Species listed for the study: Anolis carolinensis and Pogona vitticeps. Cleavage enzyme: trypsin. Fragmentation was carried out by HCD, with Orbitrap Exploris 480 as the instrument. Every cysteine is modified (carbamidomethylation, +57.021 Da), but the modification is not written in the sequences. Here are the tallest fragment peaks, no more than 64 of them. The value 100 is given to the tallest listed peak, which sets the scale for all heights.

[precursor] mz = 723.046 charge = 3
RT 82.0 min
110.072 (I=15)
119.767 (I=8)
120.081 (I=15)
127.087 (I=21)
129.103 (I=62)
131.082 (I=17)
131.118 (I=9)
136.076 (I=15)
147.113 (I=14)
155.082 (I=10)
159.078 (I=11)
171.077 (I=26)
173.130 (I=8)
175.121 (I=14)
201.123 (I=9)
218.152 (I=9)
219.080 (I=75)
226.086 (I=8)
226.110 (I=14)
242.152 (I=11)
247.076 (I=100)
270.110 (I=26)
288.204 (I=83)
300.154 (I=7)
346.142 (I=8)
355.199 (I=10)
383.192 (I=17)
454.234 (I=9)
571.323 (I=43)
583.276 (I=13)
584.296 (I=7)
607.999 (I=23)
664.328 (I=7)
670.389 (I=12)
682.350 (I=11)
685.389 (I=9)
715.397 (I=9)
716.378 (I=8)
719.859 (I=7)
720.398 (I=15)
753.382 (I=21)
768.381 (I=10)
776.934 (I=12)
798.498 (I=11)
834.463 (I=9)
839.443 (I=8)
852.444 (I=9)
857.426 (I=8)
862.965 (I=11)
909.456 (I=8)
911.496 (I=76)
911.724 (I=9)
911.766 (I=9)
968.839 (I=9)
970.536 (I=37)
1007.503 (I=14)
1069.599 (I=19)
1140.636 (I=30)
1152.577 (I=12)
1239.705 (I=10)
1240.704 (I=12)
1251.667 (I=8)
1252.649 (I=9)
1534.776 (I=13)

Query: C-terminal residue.
Residue: arginine (R).

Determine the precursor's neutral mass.
Applying (m/z − 1.00728) × 3 yields 2166.116 Da.

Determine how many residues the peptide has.
Residue count: 21.

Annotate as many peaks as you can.
y(1)+ = 175.12, y(2)+ = 288.20, y(5)+ = 571.32, y(6)+ = 670.39, y(7)+ = 798.50, y(9)+ = 970.54, y(10)+ = 1069.60, y(11)+ = 1140.64, y(12)+ = 1239.71, y(14)++ = 720.40, y(15)++ = 776.93, y(16)++ = 834.46, y(17)++ = 862.97, y(18)++ = 911.50, y(18)+++ = 608.00, b(2)+ = 247.08, b(3)+ = 346.14, a(2)+ = 219.08, PG-CO internal = 127.09, PG internal = 155.08, PGD internal = 270.11, DIA internal = 300.15, PGDI internal = 383.19, PGDIA internal = 454.23, PGDIAE internal = 583.28, y(12)+ isotope = 1240.70

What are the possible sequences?
DMVPGDIAEVAVGDKVPADIR
Confidence: very high